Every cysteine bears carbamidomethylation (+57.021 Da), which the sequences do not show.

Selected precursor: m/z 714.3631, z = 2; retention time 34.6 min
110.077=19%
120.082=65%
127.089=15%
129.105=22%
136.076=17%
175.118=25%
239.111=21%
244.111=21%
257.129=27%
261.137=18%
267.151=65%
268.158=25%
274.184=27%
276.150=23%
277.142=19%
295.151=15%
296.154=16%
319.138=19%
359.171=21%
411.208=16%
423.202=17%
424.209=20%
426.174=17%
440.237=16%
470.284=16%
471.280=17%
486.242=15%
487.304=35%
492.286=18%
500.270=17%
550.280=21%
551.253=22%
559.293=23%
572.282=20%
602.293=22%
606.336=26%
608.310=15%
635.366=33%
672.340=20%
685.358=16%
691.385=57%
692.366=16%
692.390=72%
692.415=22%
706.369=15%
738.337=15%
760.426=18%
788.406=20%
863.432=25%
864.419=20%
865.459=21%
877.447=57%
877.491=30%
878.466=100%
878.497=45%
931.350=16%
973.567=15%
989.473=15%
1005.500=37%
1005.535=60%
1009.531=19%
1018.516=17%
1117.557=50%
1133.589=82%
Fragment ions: y1 +R = 175.118, y2 +V = 274.184, y4 +NV = 487.304, y6 +GF = 691.385, y8 +QW = 1005.535, y9 +Q = 1133.589, b3 +FFQ = 423.202, b4 +Q = 551.253, a2 = 267.151, int GFN = 319.138, immonium F = 120.082
Peptide: FFQQWGFNVVR
Reliability: 99%
Theoretical neutral mass: 1426.7146 Da
Precursor mass error: -2.1 ppm
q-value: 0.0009
Observed mass: 1426.712 Da

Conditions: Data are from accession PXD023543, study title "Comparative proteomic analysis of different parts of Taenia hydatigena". The specimen is from Taenia hydatigena. The study compares the proteomes of two parts of the larval cyst (Cysticercus tenuicollis) of the canine tapeworm Taenia hydatigena: the scolex (CS) and the cyst without the scolex (CWS). The cysts were collected from the mesentery of slaughtered sheep and profiled by label-free LC-MS/MS, with selected proteins validated by Western blotting. Enzyme: trypsin. Instrument | TripleTOF 5600.